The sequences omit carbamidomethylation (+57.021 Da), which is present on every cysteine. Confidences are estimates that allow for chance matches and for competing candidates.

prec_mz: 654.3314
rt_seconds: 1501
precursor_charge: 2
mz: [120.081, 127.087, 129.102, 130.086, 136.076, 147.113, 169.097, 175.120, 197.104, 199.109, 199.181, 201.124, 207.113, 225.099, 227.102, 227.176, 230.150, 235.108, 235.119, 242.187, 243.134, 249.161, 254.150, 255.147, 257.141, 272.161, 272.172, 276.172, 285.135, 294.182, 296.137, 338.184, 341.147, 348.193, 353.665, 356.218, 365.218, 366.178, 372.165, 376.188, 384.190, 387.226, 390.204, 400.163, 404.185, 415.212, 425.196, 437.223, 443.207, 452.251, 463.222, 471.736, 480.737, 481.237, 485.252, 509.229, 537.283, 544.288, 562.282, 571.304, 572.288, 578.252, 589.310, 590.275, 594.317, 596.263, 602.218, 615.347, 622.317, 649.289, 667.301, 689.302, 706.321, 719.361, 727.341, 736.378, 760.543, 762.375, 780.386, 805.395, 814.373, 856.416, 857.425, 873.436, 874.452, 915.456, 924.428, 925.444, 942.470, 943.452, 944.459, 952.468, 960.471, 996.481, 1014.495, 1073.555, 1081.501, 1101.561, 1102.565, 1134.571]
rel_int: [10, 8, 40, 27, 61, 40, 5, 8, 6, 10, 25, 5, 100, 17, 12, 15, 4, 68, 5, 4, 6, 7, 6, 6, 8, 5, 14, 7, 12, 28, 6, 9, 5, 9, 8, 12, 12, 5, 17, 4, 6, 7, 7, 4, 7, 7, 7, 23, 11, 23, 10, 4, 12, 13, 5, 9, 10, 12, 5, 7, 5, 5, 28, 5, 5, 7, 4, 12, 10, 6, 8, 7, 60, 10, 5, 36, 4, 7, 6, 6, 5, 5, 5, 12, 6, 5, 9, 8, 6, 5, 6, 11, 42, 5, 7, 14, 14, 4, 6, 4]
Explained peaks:
y1	147.113
y2	294.182
y3	365.218
y4	452.251
y5	589.310
y6	736.378
y7	873.436
y7²⁺	437.223
y8	960.471
y8²⁺	480.737
y9	1073.555
y9²⁺	537.283
b2	235.108
b3	348.193
b5	572.288
b6	719.361
b7	856.416
b8	943.452
y1-H2O	129.102
y1-NH3	130.086
y2-H2O	276.172
y5-H2O	571.304
y8-H2O²⁺	471.736
b8-H2O²⁺	463.222
b9-H2O	996.481
a2	207.113
a5	544.288
int(SH-CO)	197.104
int(LS)	201.124
int(SH)	225.099
int(HF-CO)	257.141
int(HF)	285.135
int(HSA)	296.137
int(LSH)	338.184
int(SHF)	372.165
int(FHSA)	443.207
int(LSHF)	485.252
int(SHFH)	509.229
imm F	120.081
imm Y	136.076
y8²⁺ 13C	481.237
b7 13C	857.425
Ranked matches:
#1 AYLSHFHSAFK, 0.99
Molecular formula: C63H86N16O15
Theoretical neutral mass: 1306.6459 Da
Precursor error: +1.8 ppm
Backbone bonds with an ion: 9 of 10
Neutral mass: 1306.648 Da

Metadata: organism=Homo sapiens. Experimental condition: clinical group: histologically normal; time: adult; material: monocytes; extract: basic reversed-phase peptide fractionation; method: basic reversed-phase fractionation, LTQ Orbitrap Elite; fraction: 02. These are HCD spectra.